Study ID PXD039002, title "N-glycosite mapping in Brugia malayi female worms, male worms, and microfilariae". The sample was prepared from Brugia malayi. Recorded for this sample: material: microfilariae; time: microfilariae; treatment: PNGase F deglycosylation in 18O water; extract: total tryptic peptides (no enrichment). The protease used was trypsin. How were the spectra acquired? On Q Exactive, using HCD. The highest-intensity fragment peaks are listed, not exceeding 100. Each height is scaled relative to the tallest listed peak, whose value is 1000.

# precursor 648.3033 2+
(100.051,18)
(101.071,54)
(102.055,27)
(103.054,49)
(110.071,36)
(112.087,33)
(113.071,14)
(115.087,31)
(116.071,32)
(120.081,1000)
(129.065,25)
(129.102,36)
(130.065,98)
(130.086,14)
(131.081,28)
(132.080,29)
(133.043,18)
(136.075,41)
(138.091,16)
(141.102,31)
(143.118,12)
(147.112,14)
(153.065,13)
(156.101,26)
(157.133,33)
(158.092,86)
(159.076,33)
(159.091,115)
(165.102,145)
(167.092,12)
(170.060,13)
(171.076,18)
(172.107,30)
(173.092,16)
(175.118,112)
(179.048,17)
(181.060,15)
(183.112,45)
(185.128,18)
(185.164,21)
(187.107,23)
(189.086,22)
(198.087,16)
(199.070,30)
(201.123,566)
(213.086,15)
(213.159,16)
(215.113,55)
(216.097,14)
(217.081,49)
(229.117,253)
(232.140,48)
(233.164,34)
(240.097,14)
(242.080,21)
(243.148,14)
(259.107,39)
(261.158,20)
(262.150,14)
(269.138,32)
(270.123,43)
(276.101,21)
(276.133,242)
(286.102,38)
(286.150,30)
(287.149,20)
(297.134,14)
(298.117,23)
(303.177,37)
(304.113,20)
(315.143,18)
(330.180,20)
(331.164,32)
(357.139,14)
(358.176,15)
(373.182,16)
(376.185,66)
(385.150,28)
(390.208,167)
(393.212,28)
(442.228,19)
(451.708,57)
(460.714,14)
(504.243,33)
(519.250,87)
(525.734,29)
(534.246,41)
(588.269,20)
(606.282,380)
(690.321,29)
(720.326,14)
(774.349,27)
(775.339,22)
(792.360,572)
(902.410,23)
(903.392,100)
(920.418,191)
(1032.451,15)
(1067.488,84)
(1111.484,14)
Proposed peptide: DLFQWSESAGR
Posterior probability: 99%
Modifications: none | Calculated monoisotopic mass: 1294.5942 Da | Error: -1.7 ppm | Intensity explained: 78%
Fragment annotation:
immonium F	120.081
y7	792.360
a2	201.123
y6	606.282
b2	229.117
internal FQ	276.133
y8	920.418
y4	390.208
immonium W	159.091
y1	175.118
y8-NH3	903.392
y5	519.250
y1-NH3	158.092
y9	1067.488
b3	376.185
y8-H2O²⁺	451.708
y2-NH3	215.113
immonium Q	101.071
internal SE	217.081
y2	232.140
y9²⁺	534.246
internal SES-H2O	286.102
y3	303.177
internal LF-CO	233.164
immonium R-NH3	112.087
internal SA	159.076
b4	504.243
internal SE-H2O	199.070
y3-NH3	286.150
b5	690.321
y9-NH3²⁺	525.734
internal SA-CO	131.081
y7-H2O	774.349
immonium E	102.055
internal AG	129.065
y8-H2O	902.410
y7-NH3	775.339
internal SE-CO	189.086
internal QW-CO	287.149
internal SES	304.113
internal LF	261.158
y6-H2O	588.269
internal QW	315.143
y4-NH3	373.182
internal SAG-H2O	198.087
b3-H2O	358.176
internal SAG	216.097
y8²⁺	460.714